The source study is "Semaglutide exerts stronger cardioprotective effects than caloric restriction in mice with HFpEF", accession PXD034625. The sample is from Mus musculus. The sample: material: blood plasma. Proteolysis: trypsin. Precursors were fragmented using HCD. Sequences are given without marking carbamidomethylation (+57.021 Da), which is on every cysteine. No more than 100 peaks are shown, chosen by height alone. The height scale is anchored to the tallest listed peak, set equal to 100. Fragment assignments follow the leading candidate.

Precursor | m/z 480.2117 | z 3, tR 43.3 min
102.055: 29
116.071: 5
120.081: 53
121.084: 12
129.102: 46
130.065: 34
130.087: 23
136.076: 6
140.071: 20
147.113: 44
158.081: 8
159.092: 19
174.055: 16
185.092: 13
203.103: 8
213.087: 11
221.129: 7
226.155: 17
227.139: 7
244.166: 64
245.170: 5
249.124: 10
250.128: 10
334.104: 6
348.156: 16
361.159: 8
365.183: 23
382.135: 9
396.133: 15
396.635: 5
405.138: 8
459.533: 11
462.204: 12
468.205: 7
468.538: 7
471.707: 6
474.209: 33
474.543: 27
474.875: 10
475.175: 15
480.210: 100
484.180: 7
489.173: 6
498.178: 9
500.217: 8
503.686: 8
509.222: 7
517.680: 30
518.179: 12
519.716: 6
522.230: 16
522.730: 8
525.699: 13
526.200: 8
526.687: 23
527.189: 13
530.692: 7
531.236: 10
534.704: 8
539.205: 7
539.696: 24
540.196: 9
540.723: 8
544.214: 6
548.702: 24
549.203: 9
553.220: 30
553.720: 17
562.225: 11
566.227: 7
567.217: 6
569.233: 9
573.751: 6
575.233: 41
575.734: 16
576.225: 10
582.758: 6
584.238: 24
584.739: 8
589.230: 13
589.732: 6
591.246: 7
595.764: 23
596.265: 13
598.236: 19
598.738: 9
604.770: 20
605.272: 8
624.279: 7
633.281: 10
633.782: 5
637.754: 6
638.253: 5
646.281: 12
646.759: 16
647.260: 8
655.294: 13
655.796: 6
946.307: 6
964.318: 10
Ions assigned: 147.113 (y1) | 244.166 (y2) | 531.236 (y8++) | 604.770 (y9++) | 655.294 (y10++) | 129.102 (y1-H2O) | 130.087 (y1-NH3) | 226.155 (y2-H2O) | 227.139 (y2-NH3) | 471.707 (y7-H2O++) | 522.230 (y8-H2O++) | 595.764 (y9-H2O++) | 213.087 (b2-H2O) | 102.055 (a1) | 203.103 (a2) | 474.209 (p-H2O+++) | 480.210 (p+++) | 120.081 (imm. F) | 136.076 (imm. Y) | 159.092 (imm. W) | 121.084 (imm. F isotope) | 245.170 (y2 isotope) | 474.543 (p-H2O+++ isotope) | 474.875 (p-H2O+++ 2nd isotope) | 522.730 (y8-H2O++ isotope) | 596.265 (y9-H2O++ isotope) | 605.272 (y9++ isotope) | 655.796 (y10++ isotope)
Assignment: ETFTYEWTVPK + a calcium ion in place of two protons (+37.947 Da) (site open)
Probability: 90%
Protein: Ceruloplasmin (Cp, Q61147) | Precursor neutral mass: 1437.613 Da